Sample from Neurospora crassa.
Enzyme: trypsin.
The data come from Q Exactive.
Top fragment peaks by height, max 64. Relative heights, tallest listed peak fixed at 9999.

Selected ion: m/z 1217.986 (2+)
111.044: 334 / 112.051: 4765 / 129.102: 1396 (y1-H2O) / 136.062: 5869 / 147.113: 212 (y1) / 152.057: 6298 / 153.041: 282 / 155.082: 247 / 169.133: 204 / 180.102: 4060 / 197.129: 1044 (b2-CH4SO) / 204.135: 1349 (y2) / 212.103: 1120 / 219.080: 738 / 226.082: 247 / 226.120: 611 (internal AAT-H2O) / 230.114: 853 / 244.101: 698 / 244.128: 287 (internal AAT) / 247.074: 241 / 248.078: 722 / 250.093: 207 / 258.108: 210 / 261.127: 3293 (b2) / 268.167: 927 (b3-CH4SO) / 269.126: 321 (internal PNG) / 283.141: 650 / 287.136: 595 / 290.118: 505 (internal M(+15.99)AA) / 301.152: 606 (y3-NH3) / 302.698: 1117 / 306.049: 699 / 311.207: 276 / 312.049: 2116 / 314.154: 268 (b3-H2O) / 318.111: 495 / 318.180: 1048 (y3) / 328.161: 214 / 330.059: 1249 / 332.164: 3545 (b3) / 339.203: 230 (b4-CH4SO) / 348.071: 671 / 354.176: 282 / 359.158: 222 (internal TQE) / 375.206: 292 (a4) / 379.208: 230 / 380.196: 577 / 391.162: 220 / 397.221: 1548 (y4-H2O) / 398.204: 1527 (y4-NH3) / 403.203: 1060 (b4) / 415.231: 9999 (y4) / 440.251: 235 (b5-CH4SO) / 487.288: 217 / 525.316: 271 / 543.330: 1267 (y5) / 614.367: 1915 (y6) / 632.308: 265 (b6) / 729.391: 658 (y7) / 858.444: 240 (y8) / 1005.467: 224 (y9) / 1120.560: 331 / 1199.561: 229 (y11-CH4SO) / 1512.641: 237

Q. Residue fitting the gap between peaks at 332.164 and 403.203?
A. The interval measures 71.039 and matches alanine (A), residue mass 71.037.

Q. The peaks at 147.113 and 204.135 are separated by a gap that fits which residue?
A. Measured gap 57.022 versus residue mass 57.021: a match to glycine (G).

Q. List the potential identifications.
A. LM(+15.99)AATQEES(+79.97)DEEM(+15.99)EDAKPNGK - 98%

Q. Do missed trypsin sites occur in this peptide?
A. There are none.